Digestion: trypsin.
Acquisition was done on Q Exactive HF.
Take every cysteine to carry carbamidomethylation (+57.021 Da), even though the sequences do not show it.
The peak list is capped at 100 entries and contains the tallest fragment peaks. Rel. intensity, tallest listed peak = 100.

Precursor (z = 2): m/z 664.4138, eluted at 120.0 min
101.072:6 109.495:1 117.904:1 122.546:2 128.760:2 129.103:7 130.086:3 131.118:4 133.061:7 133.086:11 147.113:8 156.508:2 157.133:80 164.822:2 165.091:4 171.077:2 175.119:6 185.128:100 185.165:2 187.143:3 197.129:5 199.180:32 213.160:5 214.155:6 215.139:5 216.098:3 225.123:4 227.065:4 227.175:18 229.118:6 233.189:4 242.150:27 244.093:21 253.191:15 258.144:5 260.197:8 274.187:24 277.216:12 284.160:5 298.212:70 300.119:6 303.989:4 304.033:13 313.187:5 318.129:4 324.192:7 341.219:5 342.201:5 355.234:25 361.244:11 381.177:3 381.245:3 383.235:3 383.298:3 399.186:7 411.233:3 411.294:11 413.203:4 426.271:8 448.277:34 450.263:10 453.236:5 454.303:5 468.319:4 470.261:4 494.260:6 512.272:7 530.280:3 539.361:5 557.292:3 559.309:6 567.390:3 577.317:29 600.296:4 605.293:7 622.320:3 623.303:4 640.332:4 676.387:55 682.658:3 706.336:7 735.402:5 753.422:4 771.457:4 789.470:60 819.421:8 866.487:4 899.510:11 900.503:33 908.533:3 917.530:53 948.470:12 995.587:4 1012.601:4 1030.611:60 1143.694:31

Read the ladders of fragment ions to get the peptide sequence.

For precursor m/z 664.4138 and charge 2+: neutral mass 1326.813 Da.

y series read C-terminus first; origin at water plus a proton (19.018):
y1 147.113: +128.095 = K
y2 260.197: +113.084 = L/I
y3 361.244: +101.047 = T
y4 448.277: +87.033 = S
y5 577.317: +129.040 = E
y6 676.387: +99.070 = V
y7 789.470: +113.083 = L/I
y8 917.530: +128.060 = Q
y9 1030.611: +113.081 = L/I
y10 1143.694: +113.083 = L/I
Step from the last y ion to MH+: 184.13 = a gap consistent with A + L/I

b ions in order from the N-terminus, measured from a proton (1.007):
b2 185.128: +184.121 = a gap consistent with A + L/I
b3 298.212: +113.084 = L/I
b4 411.294: +113.082 = L/I

Putting the steps together: <184.121>LLQLVESTLK. This is not a full sequence. Each L may be isoleucine.

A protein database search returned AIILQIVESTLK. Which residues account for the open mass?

AI accounts for the 184.121 gap (calc. 184.121).
Its calculated mass is 1326.812 Da, and the precursor gives 1326.813.

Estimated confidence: 0.99
Annotation: [(185.128, "b2"), (157.133, "a2"), (298.212, "b3"), (789.470, "y7"), (1030.611, "y9"), (676.387, "y6"), (917.530, "y8"), (448.277, "y4"), (900.503, "y8-NH3"), (199.180, "int. II-CO"), (1143.694, "y10"), (577.317, "y5"), (242.150, "int. LQ"), (355.234, "int. ILQ"), (227.175, "int. II"), (899.510, "y8-H2O"), (361.244, "y3"), (411.294, "b4"), (450.263, "y8-H2O++"), (260.197, "y2"), (147.113, "y1"), (129.103, "y1-H2O"), (324.192, "int. IVE-H2O"), (214.155, "int. LQ-CO"), (559.309, "y5-H2O"), (229.118, "int. VE"), (300.119, "int. EST-H2O"), (101.072, "Imm-Q"), (213.160, "int. IV"), (197.129, "int. TL-H2O"), (342.201, "int. IVE"), (341.219, "int. QIV"), (454.303, "int. LQIV"), (215.139, "int. TL"), (771.457, "y7-H2O"), (1012.601, "y9-H2O"), (468.319, "int. IILQ"), (318.129, "int. EST"), (470.261, "int. QIVE"), (130.086, "y1-NH3"), (383.298, "a4"), (187.143, "int. TL-CO"), (185.165, "int. IV-CO")]
Another precursor seems to contribute: DQVSGLLNTIELTSEDVR/3 at m/z 663.68, with y1 175.119, b2 244.093, y2 274.187, b6 600.296, y5 605.293, y6 706.336, y7 819.421